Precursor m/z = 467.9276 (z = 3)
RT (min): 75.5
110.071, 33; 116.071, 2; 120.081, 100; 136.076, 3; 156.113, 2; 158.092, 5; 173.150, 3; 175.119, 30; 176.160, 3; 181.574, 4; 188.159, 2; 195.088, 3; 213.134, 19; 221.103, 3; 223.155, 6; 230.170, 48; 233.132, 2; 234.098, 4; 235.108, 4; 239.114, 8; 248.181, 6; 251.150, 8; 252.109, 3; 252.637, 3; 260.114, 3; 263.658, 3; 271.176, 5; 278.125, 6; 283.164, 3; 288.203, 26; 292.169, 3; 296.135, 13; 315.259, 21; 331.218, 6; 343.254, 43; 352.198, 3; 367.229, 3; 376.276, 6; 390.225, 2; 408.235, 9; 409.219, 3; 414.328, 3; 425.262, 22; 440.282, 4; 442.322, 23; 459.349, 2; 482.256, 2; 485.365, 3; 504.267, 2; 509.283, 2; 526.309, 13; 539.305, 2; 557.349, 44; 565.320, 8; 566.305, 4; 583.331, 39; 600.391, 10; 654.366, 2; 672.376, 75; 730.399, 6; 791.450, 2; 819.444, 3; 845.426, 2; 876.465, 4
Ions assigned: [(110.07, "Imm-H"), (120.08, "Imm-F"), (158.09, "y1-NH3"), (175.12, "y1"), (213.13, "y3^2"), (221.10, "int TH-H2O"), (223.16, "int HL-CO"), (230.17, "whole tag"), (239.11, "int TH"), (251.15, "int HL"), (263.66, "y4^2"), (271.18, "y2-NH3"), (278.13, "int GTH-H2O"), (283.16, "y5-H2O^2"), (288.20, "y2"), (292.17, "y5^2"), (296.14, "int GTH"), (315.26, "a1"), (343.25, "b1"), (352.20, "int THL"), (408.24, "y3-NH3"), (409.22, "int GTHL"), (414.33, "a2"), (425.26, "y3"), (442.32, "b2"), (509.28, "y4-NH3"), (526.31, "y4"), (557.35, "b3"), (565.32, "y5-H2O"), (566.31, "y5-NH3"), (583.33, "y5"), (654.37, "b4-H2O"), (672.38, "b4"), (730.40, "y6"), (791.45, "a5"), (819.44, "b5"), (845.43, "y7"), (876.47, "b6")]
Interpretation: (+229.16)-IVDDFGTHLR
Certainty: 0.99
Mods: a TMT 6/10/11-plex tag on the N-terminus
Theoretical neutral mass: 1400.7615 Da
Precursor error: -0.4 ppm
Cleavages seen: 9 of 9
Species: Mus musculus
Observed mass: 1400.761 Da

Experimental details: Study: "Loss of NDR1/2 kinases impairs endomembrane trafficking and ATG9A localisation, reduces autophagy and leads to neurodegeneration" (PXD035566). Sample: Mus musculus. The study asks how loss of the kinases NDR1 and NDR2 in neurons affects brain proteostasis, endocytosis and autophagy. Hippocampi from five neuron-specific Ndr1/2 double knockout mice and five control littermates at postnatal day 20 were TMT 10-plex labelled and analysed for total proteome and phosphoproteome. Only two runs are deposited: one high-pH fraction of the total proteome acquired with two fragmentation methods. The sample: strain: C57BL/6J background; material: hippocampus; time: postnatal day 20; extract: total proteome (phospho-enrichment flow-through), high-pH reversed-phase fraction; tmt mix: 5 control and 5 Ndr1/2 double knockout hippocampi; fraction: high-pH fraction 4. Protease used: trypsin. Precursors were fragmented using HCD; instrument: Orbitrap Eclipse.